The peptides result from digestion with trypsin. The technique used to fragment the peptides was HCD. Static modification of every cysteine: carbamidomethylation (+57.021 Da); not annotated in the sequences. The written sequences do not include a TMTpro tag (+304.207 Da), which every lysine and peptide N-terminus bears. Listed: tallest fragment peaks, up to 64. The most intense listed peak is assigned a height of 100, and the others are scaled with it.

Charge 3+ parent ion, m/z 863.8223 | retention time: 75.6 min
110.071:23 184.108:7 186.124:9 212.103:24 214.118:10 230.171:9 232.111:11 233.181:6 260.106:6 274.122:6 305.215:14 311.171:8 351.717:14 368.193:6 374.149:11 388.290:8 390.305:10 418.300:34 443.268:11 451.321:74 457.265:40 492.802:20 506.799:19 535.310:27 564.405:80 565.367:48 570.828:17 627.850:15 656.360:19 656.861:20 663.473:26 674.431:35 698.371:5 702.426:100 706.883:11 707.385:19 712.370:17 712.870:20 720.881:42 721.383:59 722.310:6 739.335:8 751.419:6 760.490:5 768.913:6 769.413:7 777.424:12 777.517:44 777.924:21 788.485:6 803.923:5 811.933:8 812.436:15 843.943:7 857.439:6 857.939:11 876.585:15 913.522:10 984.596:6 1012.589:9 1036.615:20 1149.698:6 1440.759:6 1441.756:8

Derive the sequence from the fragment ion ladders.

Precursor neutral mass is 2588.445 Da (m/z 863.8223, charge state 3+).

y series, reading in from the C-terminus, initial value water plus a proton (19.018):
y1 451.321: +432.303 = K(+304.21)
y2 564.405: +113.084 = L/I
y3 663.473: +99.068 = V
y4 777.517: +114.044 = N
y5 876.585: +99.068 = V
y6 1036.615: +160.030 = C(+57.02)
y7 1149.698: +113.083 = L/I
The whole peptide (MH+) lies 1439.75 above the last y ion, matching residues left unassigned

b series, N-terminal end first, starting from the mass of a proton (1.007):
b1 418.300: +417.293 = L/I with the terminal +304.21
b2 565.367: +147.067 = F
b3 702.426: +137.059 = H
b5 913.522: +211.096 = a mass that would fit N + P
b6 1012.589: +99.067 = V
b 1440.759: +428.170 = residues left unassigned

Combined: LFH[gap 211.096]V[gap 428.170]LCVNVLK. These steps give only the mass of each gap. I and L are not distinguished.

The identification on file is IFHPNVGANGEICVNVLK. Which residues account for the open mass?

211.096 Da is PN, whose residues add up to 211.096.
428.170 Da is GANGE, whose residues add up to 428.166.
The peptide's calculated mass is 2588.439 Da.

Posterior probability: 99%
Ion assignments: 110.071 [imm H]; 184.108 [internal PN-CO]; 186.124 [internal NV-CO]; 212.103 [internal PN]; 214.118 [internal NV]; 232.111 [internal CV-CO]; 260.106 [internal CV]; 274.122 [internal IC]; 305.215 [whole tag]; 311.171 [internal PNV]; 351.717 [b3²⁺]; 368.193 [internal PNVG]; 374.149 [internal CVN]; 390.305 [a1]; 418.300 [b1]; 451.321 [y1]; 457.265 [b5²⁺]; 506.799 [b6²⁺]; 535.310 [b7²⁺]; 564.405 [y2]; 565.367 [b2]; 570.828 [b8²⁺]; 627.850 [b9²⁺]; 656.360 [b10²⁺]; 656.861 [b10²⁺ M+1]; 663.473 [y3]; 674.431 [a3]; 702.426 [b3]; 712.370 [b11-NH3²⁺]; 712.870 [b11-NH3²⁺ M+1]; 720.881 [b11²⁺]; 721.383 [b11²⁺ M+1]; 760.490 [y4-NH3]; 768.913 [b12-NH3²⁺]; 769.413 [b12-NH3²⁺ M+1]; 777.424 [b12²⁺]; 777.517 [y4]; 777.924 [b12²⁺ M+1]; 857.439 [b13²⁺]; 857.939 [b13²⁺ M+1]; 876.585 [y5]; 913.522 [b5]; 984.596 [a6]; 1012.589 [b6]; 1036.615 [y6]; 1149.698 [y7]; 1440.759 [b11]; 1441.756 [b11 M+1]